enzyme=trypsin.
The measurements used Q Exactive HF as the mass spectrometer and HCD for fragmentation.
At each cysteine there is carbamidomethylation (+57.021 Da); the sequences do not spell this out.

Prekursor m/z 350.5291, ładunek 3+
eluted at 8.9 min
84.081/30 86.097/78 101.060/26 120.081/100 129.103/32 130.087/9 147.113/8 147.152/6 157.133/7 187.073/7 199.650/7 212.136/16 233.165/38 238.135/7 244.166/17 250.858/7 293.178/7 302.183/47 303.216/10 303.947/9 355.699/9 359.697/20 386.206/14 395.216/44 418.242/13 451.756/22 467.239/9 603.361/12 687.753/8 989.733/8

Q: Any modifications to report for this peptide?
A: No.

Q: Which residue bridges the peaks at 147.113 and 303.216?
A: Gap 156.103: arginine (R), residue mass 156.101.

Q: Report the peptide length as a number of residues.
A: It contains 9 residues.

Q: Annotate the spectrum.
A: 147.11 = y1 +K, 303.22 = y2 +R, 418.24 = y3 +D, 603.36 = y5 +GK, 302.18 = y5++, 359.70 = y6++ +D, 395.22 = y7++ +A, 451.76 = y8++ +I, 129.10 = y1-H2O, 130.09 = y1-NH3, 293.18 = y5-H2O++, 386.21 = y7-H2O++, 233.17 = a2, 187.07 = AD internal, 84.08 = imm. K-NH3, 86.10 = imm. L/I, 120.08 = imm. F

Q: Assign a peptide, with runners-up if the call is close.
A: FIADGKDRK 99%